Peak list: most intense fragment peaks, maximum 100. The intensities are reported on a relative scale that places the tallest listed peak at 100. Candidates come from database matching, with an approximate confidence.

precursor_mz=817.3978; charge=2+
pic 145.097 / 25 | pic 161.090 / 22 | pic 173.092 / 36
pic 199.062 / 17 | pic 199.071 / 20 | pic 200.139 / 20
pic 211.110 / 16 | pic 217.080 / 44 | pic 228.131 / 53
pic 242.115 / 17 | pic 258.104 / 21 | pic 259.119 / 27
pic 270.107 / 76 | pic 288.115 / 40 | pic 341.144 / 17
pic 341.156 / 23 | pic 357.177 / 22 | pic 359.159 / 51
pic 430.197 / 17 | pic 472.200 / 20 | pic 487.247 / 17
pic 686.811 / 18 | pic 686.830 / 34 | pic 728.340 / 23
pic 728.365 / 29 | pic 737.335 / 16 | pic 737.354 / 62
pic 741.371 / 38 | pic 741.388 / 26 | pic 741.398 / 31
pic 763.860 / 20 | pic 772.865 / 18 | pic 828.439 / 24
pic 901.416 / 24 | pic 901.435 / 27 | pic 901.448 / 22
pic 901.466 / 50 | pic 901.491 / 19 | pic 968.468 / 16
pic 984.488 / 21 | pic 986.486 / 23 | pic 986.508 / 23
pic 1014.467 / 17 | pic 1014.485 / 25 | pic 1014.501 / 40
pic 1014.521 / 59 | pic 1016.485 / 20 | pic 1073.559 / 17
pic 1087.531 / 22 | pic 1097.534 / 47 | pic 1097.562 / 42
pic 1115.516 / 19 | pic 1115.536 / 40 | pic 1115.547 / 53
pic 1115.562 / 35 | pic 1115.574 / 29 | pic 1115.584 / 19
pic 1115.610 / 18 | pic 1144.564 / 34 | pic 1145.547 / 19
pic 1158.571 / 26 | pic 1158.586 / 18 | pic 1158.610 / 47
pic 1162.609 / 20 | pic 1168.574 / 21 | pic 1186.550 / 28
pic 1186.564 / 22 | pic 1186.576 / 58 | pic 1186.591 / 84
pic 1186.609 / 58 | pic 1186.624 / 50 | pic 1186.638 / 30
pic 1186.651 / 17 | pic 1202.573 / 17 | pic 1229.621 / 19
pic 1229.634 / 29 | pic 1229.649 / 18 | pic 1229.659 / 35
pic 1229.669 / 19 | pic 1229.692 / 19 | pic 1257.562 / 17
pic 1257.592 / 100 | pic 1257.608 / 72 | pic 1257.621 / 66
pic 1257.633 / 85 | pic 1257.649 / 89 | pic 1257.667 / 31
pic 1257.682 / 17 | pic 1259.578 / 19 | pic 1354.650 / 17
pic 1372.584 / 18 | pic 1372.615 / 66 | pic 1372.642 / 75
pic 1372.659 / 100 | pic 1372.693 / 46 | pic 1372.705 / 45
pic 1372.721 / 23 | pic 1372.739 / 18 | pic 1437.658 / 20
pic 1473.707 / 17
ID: LNEDLRSWTAADTAA 99%
Modifications: none | Elemental formula: C69H108N20O26 | Monoisotopic mass: 1632.7744 Da | Backbone bonds with an ion: 12 of 14 | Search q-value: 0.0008
Ion assignments: y2 161.090, y11 1162.609, b2 228.131, b3 357.177, b4 472.200, b6 741.388, b7 828.439, b8 1014.501, b9 1115.547, b10 1186.591, b11 1257.621, b12 1372.642, b12++ 686.830, b13 1473.707, b13++ 737.354, b14++ 772.865, y4-H2O 359.159, y5-H2O 430.197, y11-H2O 1144.564, y11-NH3 1145.547, y12-H2O 1259.578, b2-NH3 211.110, b9-H2O 1097.534, b10-H2O 1168.574, b12-H2O 1354.650, b13-H2O++ 728.340, b14-H2O++ 763.860, a2 200.139, a8 986.508, a10 1158.586, a11 1229.621, internal AAD 258.104, internal ADT-H2O 270.107, internal ADT 288.115

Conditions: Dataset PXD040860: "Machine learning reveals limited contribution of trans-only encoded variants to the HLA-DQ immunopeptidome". Sample species: Homo sapiens. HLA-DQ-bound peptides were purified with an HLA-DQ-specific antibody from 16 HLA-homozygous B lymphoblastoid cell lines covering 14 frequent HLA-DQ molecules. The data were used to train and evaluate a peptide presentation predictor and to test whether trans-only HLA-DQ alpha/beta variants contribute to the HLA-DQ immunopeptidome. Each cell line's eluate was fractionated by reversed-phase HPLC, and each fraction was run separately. Sample details: run type: fraction series; strain: IHW09031; material: HLA-homozygous B lymphoblastoid cells; medium: RPMI with 15% fetal bovine serum and sodium pyruvate; extract: HLA-DQ-bound peptides (SPVL3 antibody affinity eluate); fraction: RP-HPLC fraction 21. Enzyme: none (no digestion step). The peptides were measured on TripleTOF 5600.